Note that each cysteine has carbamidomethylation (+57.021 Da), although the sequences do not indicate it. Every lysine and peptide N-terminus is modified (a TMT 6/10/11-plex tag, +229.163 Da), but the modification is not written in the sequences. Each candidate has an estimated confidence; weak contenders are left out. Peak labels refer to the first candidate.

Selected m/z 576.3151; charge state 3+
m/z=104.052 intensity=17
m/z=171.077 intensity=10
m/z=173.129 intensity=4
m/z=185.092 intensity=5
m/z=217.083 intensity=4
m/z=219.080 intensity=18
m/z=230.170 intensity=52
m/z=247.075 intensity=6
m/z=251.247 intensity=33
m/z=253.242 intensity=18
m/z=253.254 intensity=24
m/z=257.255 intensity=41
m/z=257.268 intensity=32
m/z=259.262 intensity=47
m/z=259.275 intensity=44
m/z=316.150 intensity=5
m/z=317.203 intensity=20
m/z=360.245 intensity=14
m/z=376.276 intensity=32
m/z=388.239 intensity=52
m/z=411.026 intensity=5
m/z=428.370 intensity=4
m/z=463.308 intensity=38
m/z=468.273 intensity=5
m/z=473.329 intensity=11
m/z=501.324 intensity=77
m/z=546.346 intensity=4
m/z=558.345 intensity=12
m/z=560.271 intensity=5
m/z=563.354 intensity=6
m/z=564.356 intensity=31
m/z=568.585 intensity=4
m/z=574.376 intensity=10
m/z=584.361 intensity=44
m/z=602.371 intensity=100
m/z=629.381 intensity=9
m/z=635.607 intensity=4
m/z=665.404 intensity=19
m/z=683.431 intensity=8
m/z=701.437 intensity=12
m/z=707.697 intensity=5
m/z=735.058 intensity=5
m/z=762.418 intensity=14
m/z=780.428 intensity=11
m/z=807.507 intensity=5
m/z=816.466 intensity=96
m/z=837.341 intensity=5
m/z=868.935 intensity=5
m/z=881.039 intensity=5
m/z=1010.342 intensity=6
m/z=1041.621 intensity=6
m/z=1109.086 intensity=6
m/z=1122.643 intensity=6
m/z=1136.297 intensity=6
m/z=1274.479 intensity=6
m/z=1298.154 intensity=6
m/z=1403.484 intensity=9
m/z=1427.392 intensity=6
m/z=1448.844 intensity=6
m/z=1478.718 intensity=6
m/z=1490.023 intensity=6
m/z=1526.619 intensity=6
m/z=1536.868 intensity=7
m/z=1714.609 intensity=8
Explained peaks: imm. M at 104.052 | DT internal at 217.083 | DM-28 internal at 219.080 | tag ion at 230.170 | DM internal at 247.075 | TVD internal at 316.150 | b1 at 317.203 | a2 at 360.245 | y1 at 376.276 | b2 at 388.239 | y2 at 463.308 | a3 at 473.329 | b3 at 501.324 | y3-18 at 546.346 | y3 at 564.356 | a4 at 574.376 | b4-18 at 584.361 | b4 at 602.371 | y4 at 665.404 | b5-18 at 683.431 | b5 at 701.437 | y5-18 at 762.418 | y5 at 780.428 | b6 at 816.466
Best hit: SALTVDMDTTSK (0.99)
Modified residues: only the fixed ones | Precursor error: +0.6 ppm | Bond coverage: 11 of 11 | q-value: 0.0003 | Protein match: Uncharacterized protein (MGAL_10B092382B, A0A8B6HP92) | Position in protein: 686-697 | Residues the ladder does not order: none

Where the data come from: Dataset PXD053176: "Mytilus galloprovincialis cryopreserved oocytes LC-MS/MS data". Sample from Mytilus galloprovincialis. Sample conditions: material: oocytes; multiplexed conditions: seawater control, DMSO 1.5 M, ethylene glycol 1.5 M, each cryoprotectant with flash freezing or monitored slow freezing; fraction: 4. Proteolysis was carried out with trypsin. The experiment used LTQ Orbitrap Elite as its mass spectrometer.